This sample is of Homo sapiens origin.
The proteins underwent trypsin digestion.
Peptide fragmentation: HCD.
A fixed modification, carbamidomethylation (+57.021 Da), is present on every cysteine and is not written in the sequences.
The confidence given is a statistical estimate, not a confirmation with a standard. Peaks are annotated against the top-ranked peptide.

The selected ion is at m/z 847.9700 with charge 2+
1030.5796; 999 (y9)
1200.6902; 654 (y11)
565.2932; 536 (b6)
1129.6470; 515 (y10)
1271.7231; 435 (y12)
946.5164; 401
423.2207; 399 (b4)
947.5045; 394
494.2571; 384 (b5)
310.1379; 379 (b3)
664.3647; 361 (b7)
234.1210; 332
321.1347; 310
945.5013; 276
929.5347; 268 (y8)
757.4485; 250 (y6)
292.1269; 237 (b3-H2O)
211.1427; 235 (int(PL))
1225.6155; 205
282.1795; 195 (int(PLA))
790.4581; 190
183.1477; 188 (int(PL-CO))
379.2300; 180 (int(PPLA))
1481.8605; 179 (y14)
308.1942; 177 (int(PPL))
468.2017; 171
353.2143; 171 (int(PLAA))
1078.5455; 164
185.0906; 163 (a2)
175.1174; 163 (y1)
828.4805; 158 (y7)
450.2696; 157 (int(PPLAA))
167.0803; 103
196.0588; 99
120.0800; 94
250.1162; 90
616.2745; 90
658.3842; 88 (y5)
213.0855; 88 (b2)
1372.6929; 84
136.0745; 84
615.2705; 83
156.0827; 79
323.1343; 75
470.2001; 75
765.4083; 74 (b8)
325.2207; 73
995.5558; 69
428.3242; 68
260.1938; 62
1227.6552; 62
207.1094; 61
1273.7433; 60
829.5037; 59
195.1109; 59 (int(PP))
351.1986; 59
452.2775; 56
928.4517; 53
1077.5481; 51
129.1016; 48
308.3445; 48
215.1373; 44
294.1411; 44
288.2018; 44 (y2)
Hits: {"DPPLAAVTTAVQELLR isolated at M+1": "90%"}
Mods: none
Molecular formula: C75H128N20O24
Source protein: Superkiller complex protein 2 (SKIC2, Q15477)
Position in protein: 955-970
Taxon: Homo sapiens